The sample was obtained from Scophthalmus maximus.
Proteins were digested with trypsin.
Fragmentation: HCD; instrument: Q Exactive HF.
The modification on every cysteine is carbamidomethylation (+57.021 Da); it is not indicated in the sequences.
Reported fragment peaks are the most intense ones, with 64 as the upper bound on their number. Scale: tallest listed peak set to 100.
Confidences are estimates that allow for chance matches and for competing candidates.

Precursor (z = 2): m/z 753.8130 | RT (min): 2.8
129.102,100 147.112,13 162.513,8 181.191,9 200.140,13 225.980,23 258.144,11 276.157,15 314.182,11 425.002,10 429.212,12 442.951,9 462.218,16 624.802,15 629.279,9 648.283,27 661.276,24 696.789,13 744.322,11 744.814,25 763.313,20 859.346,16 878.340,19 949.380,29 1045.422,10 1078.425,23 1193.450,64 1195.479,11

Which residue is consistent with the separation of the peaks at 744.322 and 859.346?
Observed 115.024, residue mass 115.027, matched to aspartate (D).

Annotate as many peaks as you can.
y1-H2O at 129.102 | y1 at 147.112 | internal-AK at 200.140 | y2-H2O at 258.144 | y2 at 276.157 | b4 at 314.182 | b5 at 429.212 | y4 at 462.218 | b7 at 629.279 | y6 at 648.283 | y12++ at 661.276 | y13++ at 696.789 | b8 at 744.322 | p-H2O++ at 744.814 | y7 at 763.313 | b9 at 859.346 | y8 at 878.340 | y9 at 949.380 | b11 at 1045.422 | y10 at 1078.425 | y11 at 1193.450

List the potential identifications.
GGAKDEADDGEGEEK
Estimated probability: 99%

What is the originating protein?
Eukaryotic translation initiation factor 3 subunit A (eif3s10, A0A8D3AQJ0), residues 1116 to 1130 (not unique: other genes encoding it, 1).

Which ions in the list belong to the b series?
b4, b5, b7, b8, b9 and b11.

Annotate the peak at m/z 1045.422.
The peak at m/z 1045.422 comes from b11, that is, the first 11 residues (GGAKDEADDGE), charge 1+.